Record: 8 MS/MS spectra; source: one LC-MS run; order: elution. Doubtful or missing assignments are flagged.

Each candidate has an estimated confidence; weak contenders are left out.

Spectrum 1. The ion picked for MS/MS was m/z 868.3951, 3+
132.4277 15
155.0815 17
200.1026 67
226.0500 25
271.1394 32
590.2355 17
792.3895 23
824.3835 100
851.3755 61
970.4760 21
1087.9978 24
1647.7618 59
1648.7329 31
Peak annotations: 1647.7618 y15, 824.3835 y15^2, 1087.9978 y21^2, 200.1026 b3, 271.1394 b4, 1648.7329 b19-H2O
Rank 1: GAAAASGAENGVPESGDKPVQM(+15.99)ETDAK (uncertain)

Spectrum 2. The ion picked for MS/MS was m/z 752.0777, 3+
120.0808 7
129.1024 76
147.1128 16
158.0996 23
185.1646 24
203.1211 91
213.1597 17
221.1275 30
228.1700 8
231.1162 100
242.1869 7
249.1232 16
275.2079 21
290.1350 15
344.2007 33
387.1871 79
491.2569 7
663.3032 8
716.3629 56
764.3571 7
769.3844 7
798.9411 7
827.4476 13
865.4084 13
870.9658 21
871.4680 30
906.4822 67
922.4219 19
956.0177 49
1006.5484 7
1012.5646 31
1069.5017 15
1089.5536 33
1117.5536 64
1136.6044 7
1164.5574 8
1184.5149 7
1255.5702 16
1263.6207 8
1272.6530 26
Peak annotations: 147.1128 y1, 275.2079 y2, 1006.5484 y8, 1272.6530 y10, 798.9411 y13^2, 827.4476 y14^2, 870.9658 y15^2, 906.4822 y16^2, 956.0177 y17^2, 1012.5646 y18^2, 231.1162 b2, 344.2007 b3, 129.1024 y1-H2O, 203.1211 a2, 185.1646 int VI-CO, 213.1597 int VI, 228.1700 int VK, 120.0808 imm. F, 871.4680 y15^2+i
Rank 1: MVIVASGPVKHEEFVEQVKK (secure)

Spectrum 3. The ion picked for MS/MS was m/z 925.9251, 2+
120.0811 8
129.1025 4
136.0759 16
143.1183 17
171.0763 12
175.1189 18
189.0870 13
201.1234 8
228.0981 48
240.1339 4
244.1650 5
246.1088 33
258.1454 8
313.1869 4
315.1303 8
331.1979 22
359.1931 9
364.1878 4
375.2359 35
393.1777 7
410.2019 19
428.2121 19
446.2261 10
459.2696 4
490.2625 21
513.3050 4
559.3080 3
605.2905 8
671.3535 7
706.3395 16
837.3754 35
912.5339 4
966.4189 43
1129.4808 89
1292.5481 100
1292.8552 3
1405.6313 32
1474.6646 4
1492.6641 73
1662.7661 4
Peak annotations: 175.1189 y1, 375.2359 y3, 490.2625 y4, 605.2905 y5, 706.3395 y6, 837.3754 y7, 966.4189 y8, 1129.4808 y9, 1292.5481 y10, 1405.6313 y11, 1492.6641 y12, 1662.7661 y14, 189.0870 b2, 246.1088 b3, 359.1931 b4, 446.2261 b5, 559.3080 b6, 1474.6646 y12-H2O, 171.0763 b2-H2O, 228.0981 b3-H2O, 428.2121 b5-H2O, 331.1979 a4, 201.1234 int IS, 240.1339 int GIS-H2O, 258.1454 int GIS, 364.1878 int SLY, 136.0759 imm. Y
Rank 1: STGISLYYEMTDDSLR (secure)

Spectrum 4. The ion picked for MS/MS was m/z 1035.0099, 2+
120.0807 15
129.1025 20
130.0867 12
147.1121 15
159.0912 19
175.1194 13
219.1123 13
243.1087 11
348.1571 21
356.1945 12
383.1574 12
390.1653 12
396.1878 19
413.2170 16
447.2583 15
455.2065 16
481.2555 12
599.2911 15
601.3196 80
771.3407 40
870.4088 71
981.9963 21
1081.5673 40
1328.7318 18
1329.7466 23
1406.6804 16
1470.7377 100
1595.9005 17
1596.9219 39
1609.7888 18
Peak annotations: 147.1121 y1, 601.3196 y5, 1081.5673 y9, 1470.7377 y12, 243.1087 b2, 356.1945 b3, 413.2170 b4, 599.2911 b5, 129.1025 y1-H2O, 130.0867 y1-NH3, 396.1878 b4-NH3, 390.1653 int PYE, 481.2555 int PFHV, 771.3407 int PYEPFH, 120.0807 imm. F, 159.0912 imm. W
Rank 1: QNLGWPYEPFHVPEEVK (probable)

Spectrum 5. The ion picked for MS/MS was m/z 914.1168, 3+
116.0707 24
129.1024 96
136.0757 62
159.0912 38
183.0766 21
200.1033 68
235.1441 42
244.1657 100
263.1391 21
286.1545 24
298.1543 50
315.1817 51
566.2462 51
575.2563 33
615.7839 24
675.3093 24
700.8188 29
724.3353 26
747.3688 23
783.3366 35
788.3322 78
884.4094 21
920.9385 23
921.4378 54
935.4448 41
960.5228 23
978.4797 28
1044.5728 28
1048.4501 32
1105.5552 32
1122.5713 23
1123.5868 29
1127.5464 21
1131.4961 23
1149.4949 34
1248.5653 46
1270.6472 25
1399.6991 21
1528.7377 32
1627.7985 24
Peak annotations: 116.0707 y1, 244.1657 y2, 1044.5728 y9, 788.3322 b7, 1048.4501 b9, 1149.4949 b10, 575.2563 b10^2, 1248.5653 b11, 675.3093 b12^2, 884.4094 b16^2, 724.3353 b7-CH4SO, 1131.4961 b10-H2O, 566.2462 b10-H2O^2, 615.7839 b11-H2O^2, 783.3366 b14-H2O^2, 286.1545 int VW, 315.1817 int WK, 136.0757 imm. Y, 159.0912 imm. W
Rank 1: RPASNM(+15.99)DPYTVTSM(+15.99)IAETTIVWKP (probable)

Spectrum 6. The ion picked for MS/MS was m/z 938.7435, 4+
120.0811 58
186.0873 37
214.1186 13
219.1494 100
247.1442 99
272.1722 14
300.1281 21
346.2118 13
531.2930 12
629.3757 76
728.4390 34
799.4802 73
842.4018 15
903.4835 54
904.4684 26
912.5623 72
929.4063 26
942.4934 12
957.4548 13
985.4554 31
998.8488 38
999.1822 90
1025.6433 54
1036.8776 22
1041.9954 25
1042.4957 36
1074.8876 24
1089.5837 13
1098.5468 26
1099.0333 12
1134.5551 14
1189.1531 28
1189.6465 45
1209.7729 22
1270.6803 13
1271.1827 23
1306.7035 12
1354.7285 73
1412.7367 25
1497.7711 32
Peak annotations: 272.1722 y2, 629.3757 y6, 728.4390 y7, 799.4802 y8, 912.5623 y9, 1025.6433 y10, 1209.7729 y12, 1189.1531 y22^2, 1270.6803 y23^2, 1354.7285 y25^2, 903.4835 y25^3, 1497.7711 y28^2, 998.8488 y28^3, 247.1442 b2, 346.2118 b3, 531.2930 b5, 219.1494 a2, 186.0873 int NA, 214.1186 int VN, 300.1281 int NAN, 120.0811 imm. F, 999.1822 y28^3+i, 1189.6465 y22^2+i, 1271.1827 y23^2+i
Rank 1: FVVNANIGNDPAYSLDSLREDHDAIILAVGATKPR (probable)

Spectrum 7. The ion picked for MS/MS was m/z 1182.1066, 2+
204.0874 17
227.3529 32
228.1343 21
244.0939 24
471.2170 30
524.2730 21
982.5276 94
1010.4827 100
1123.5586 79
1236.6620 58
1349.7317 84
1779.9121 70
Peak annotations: 524.2730 y4, 1010.4827 y9, 1123.5586 y10, 1236.6620 y11, 1349.7317 y12, 1779.9121 y16, 244.0939 b2, 471.2170 b4, 228.1343 int NL
Rank 1: ENLNISDEVLLLSDGNLEFTK (probable)

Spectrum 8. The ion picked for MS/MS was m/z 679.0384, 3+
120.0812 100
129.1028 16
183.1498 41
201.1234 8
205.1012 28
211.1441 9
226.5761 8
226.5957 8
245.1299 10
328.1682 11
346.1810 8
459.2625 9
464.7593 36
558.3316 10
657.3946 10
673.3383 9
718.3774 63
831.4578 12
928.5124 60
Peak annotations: 718.3774 y8, 831.4578 y9, 928.5124 y10, 464.7593 y10^2, 129.1028 y1-H2O, 201.1234 y2-NH3, 673.3383 b6-H2O, 205.1012 a2, 183.1498 int PL-CO, 211.1441 int PL, 245.1299 int PF, 459.2625 int PFTI, 558.3316 int PFTIV, 657.3946 int PFTIVV, 120.0812 imm. F
Rank 1: MTPFTIVVAFPLGASEGVAK (uncertain)

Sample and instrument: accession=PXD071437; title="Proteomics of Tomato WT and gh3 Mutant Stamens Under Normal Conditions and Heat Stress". Material from Solanum lycopersicum was analysed. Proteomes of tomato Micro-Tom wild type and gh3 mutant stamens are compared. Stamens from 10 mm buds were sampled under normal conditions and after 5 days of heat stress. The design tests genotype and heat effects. For digestion, trypsin was used. Spectrometer: Q Exactive.